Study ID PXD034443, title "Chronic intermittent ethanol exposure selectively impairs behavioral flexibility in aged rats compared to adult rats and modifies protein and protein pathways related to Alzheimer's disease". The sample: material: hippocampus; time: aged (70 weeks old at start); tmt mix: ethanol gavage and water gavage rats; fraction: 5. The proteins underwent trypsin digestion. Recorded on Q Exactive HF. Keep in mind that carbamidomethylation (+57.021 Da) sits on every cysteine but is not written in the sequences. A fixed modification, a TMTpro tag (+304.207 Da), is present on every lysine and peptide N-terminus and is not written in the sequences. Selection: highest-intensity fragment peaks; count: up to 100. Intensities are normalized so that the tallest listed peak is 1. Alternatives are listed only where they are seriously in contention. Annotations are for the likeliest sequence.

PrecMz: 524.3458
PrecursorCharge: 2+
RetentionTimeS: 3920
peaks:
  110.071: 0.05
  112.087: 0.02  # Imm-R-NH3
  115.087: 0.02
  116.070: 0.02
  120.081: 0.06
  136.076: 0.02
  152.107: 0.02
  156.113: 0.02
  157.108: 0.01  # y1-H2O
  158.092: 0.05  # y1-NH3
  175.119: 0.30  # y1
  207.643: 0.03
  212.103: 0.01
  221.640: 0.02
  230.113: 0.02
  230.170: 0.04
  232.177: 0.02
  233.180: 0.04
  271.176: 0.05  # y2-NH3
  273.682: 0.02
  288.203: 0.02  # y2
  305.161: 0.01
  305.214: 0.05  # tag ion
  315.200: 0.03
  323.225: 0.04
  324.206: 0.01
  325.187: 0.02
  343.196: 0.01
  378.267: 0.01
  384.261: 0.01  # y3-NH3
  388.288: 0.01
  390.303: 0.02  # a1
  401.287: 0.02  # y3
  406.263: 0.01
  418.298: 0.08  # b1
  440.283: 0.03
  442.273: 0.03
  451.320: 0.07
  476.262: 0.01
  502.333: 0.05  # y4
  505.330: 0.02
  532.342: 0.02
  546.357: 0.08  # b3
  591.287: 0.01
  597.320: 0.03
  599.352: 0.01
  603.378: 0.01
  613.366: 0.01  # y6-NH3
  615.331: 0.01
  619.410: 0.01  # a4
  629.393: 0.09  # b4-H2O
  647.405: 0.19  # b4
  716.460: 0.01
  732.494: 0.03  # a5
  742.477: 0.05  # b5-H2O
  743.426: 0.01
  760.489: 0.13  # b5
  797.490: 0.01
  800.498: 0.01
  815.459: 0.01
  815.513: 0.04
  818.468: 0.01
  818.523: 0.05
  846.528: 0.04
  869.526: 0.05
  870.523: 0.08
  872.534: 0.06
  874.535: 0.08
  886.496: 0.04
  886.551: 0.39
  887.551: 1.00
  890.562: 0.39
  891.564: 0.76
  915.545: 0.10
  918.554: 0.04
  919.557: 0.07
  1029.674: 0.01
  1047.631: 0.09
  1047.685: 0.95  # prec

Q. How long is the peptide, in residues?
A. The peptide has 7 residues.

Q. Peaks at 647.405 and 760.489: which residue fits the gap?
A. They sit 113.084 apart, and that matches leucine or isoleucine (L/I) (residue mass 113.084).

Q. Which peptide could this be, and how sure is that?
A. LGATLLR
Posterior probability: 90%
Also possible: IGATILR, probability 5%
These differ only by I and L, which have the same mass.

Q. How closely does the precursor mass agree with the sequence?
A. Theoretical m/z 524.3459; mass error -0.2 ppm.